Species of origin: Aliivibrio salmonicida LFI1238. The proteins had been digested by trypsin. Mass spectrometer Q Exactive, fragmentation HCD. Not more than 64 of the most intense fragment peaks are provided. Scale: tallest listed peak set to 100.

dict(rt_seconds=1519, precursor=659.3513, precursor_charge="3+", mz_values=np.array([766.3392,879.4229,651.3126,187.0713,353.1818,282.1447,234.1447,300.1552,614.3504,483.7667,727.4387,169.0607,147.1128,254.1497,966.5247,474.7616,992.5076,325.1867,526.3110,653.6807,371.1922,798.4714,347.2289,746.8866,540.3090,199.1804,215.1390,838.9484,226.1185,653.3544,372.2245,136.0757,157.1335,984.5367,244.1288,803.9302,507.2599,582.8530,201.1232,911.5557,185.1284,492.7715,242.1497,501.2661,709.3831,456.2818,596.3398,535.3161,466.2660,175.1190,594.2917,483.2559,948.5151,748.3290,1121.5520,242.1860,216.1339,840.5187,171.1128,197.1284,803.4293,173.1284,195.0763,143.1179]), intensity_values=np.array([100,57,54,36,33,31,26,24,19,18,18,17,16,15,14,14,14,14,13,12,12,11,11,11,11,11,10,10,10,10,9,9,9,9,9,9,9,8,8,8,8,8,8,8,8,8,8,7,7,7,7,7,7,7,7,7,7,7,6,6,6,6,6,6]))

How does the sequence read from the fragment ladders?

The 3+ precursor at m/z 659.3513 corresponds to a neutral mass of 1975.032 Da.

The y-ion series, read from the C-terminus, with a start of 19.018 (water plus a proton):
y1 147.1128: +128.0950 = K
y2 234.1447: +87.0319 = S
y3 347.2289: +113.0842 = L/I
y4 507.2599: +160.0310 = C(+57.02)
y5 594.2917: +87.0318 = S
y6 651.3126: +57.0209 = G
y7 766.3392: +115.0266 = D
y8 879.4229: +113.0837 = L/I
y9 992.5076: +113.0847 = L/I
y10 1121.5520: +129.0444 = E
Gap from the last y ion to MH+: 854.49 = a stretch that the mass alone does not identify

b series from the N-terminal end, starting value H+ (1.007):
b(n) 187.0713: +186.0640 = maybe W, or A + D, or E + G; order not shown
b(n) 300.1552: +113.0839 = L/I
b(n) 371.1922: +71.0370 = A
b(n) 984.5367: +613.3445 = a stretch that the mass alone does not identify

Joining the ladders at b 371.1922 and y 1121.5520: 484.30 = a stretch that the mass alone does not identify

The steps fix <186.0640>LA<484.30>ELLDGSC[Carbamidomethyl]LSK, where a mass stands for residues that they leave open. I and L are not distinguished.

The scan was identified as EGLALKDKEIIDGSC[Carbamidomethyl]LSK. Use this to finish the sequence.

186.0640: EG, 186.064 by calculation
484.30: LKDK, 484.301 by calculation
Whole peptide: calculated 1975.030 Da, measured 1975.032.

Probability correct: 99%
Fragment ions: y7 766.3392 | y8 879.4229 | y6 651.3126 | b2 187.0713 | b4-H2O 353.1818 | b3-H2O 282.1447 | y2 234.1447 | b3 300.1552 | b9-H2O^2+ 483.7667 | b2-H2O 169.0607 | y1 147.1128 | b9-H2O 966.5247 | y9 992.5076 | p-NH3^3+ 653.6807 | b4 371.1922 | y3 347.2289 | y13^2+ 746.8866 | b10-H2O^2+ 540.3090 | y15^2+ 838.9484 | int. KDK 372.2245 | int. LA-CO 157.1335 | b9 984.5367 | int. KD 244.1288 | y14^2+ iso1 803.9302 | y4 507.2599 | int. LS 201.1232 | int. LA 185.1284 | b9^2+ 492.7715 | int. GLA 242.1497 | int. KDKE 501.2661 | b7-H2O 709.3831 | b5-H2O 466.2660 | y5 594.2917 | y7-H2O 748.3290 | y10 1121.5520 | int. LK 242.1860 | y2-H2O 216.1339 | int. GL 171.1128 | y14^2+ 803.4293 | int. LS-CO 173.1284 | int. GL-CO 143.1179